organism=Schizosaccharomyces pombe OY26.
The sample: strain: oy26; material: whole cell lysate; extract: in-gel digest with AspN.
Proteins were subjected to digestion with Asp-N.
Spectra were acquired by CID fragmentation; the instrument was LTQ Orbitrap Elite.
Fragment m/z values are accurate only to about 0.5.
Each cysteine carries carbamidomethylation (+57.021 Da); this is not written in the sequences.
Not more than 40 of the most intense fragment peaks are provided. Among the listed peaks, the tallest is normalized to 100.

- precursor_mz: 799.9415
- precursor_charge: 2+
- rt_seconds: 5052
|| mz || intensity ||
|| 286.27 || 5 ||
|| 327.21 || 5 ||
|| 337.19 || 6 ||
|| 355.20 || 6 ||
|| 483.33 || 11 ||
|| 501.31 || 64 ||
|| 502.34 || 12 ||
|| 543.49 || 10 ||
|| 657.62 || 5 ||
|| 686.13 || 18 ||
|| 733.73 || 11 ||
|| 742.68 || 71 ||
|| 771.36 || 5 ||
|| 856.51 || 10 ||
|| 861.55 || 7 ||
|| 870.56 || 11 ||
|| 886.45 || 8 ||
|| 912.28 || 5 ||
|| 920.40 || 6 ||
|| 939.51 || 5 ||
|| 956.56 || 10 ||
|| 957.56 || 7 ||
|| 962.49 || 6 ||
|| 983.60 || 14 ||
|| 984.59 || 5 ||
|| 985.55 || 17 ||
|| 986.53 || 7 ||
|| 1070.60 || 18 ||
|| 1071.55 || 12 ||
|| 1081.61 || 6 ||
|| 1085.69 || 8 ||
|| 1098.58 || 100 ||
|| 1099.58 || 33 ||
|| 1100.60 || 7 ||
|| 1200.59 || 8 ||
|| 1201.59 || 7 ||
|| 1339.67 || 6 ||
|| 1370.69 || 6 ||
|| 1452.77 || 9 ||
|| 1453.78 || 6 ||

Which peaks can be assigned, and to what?
501.31 y5 | 956.56 y9 | 1085.69 y10 +E | 543.49 y10++ | 1200.59 y11 +D | 657.62 y12++ +I | 1370.69 y13 +G | 686.13 y13++ | 742.68 y14++ +I | 286.27 b3 +DIG | 886.45 b8 | 985.55 b9 +V | 1098.58 b10 +I | 1339.67 b13 +PGS | 1452.77 b14 +L | 483.33 y5-H2O | 939.51 y9-NH3 | 733.73 y14-H2O++ | 1081.61 b10-NH3 | 1070.60 a10 | 502.34 y5 isotope | 986.53 b9 isotope | 1099.58 b10 isotope | 1201.59 y11 isotope | 1453.78 b14 isotope

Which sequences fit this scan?
DIGIDESRVIPGSLK
P(correct): 0.99

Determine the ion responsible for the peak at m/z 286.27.
Assignment for m/z 286.27: b3, i.e. the first 3 residues (DIG), charge 1+.